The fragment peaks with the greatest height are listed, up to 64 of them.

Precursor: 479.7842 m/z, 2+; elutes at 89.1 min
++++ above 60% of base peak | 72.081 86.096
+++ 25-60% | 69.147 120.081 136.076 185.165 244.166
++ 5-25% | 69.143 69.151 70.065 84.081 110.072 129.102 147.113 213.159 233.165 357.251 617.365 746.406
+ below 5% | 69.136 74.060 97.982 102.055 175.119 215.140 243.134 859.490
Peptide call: VLEPYLPK
Confidence: secure
Formula: C47H75N9O12
Calculated monoisotopic mass: 957.5535 Da
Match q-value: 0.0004
Protein match: 26S proteasome non-ATPase regulatory subunit 1 (rpn-2, Q18115)
Taxon: Caenorhabditis elegans
Measured neutral mass: 957.554 Da
Order not fixed by the main ion series: P4-Y5
Identified fragments: immonium L/I at 86.10, immonium V at 72.08, a2 at 185.17, y2 at 244.17, immonium Y at 136.08, immonium P at 70.07, b2 at 213.16, y1-H2O at 129.10, immonium K-NH3 at 84.08, y1 at 147.11, y5 at 617.37, y6 at 746.41, y3 at 357.25, int(LE) at 243.13, y7 at 859.49, int(LE-CO) at 215.14, immonium E at 102.06

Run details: The sample originates from Caenorhabditis elegans. Recorded for this sample: material: whole animals, neuronal proteins labelled by TurboID; genotype: pkc-1(nj3) loss of function; pan-neuronal TurboID; time: young adult; extract: streptavidin-enriched proteins, total peptides. Proteolysis: trypsin. Fragmentation: HCD; instrument: Q Exactive HF.